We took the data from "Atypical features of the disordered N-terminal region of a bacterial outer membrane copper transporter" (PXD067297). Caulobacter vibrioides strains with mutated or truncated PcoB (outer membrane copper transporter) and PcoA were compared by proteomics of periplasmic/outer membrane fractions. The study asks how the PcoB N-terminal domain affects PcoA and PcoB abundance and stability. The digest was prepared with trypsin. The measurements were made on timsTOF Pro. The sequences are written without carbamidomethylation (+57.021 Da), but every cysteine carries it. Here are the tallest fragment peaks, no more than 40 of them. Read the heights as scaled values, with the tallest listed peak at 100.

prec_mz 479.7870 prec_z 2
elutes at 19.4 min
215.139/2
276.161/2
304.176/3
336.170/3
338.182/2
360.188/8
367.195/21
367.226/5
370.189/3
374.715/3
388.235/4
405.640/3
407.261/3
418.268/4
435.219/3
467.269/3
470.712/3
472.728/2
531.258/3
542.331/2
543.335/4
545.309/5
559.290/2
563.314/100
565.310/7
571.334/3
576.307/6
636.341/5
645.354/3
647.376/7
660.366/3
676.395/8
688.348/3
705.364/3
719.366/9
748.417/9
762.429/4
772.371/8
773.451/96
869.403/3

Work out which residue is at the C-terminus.
Lysine, symbol K.

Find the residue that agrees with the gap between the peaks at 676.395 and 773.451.
Observed 97.056, residue mass 97.053, matched to proline (P).

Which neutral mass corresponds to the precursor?
Subtract 1.00728 from the m/z and multiply the result by 2: 957.559 Da.

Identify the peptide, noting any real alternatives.
GKPLPVYGK (0.95)

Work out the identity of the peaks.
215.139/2 [?]
276.161/2 [?]
304.176/3 [?]
336.170/3 [?]
338.182/2 [?]
360.188/8 [?]
367.195/21 [y3]
367.226/5 [?]
370.189/3 [?]
374.715/3 [?]
388.235/4 [?]
405.640/3 [?]
407.261/3 [?]
418.268/4 [?]
435.219/3 [?]
467.269/3 [?]
470.712/3 [?]
472.728/2 [?]
531.258/3 [?]
542.331/2 [?]
543.335/4 [?]
545.309/5 [?]
559.290/2 [?]
563.314/100 [y5]
565.310/7 [?]
571.334/3 [?]
576.307/6 [?]
636.341/5 [?]
645.354/3 [?]
647.376/7 [?]
660.366/3 [?]
676.395/8 [y6]
688.348/3 [?]
705.364/3 [?]
719.366/9 [?]
748.417/9 [?]
762.429/4 [?]
772.371/8 [?]
773.451/96 [y7]
869.403/3 [?]

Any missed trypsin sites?
No missed cleavages.

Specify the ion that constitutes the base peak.
The ion y5 gives the peak at m/z 563.314; it corresponds to the last 5 residues (PVYGK), charge 1+.

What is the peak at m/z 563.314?
At m/z 563.314 the ion is y5, which denotes the last 5 residues (PVYGK), charge 1+.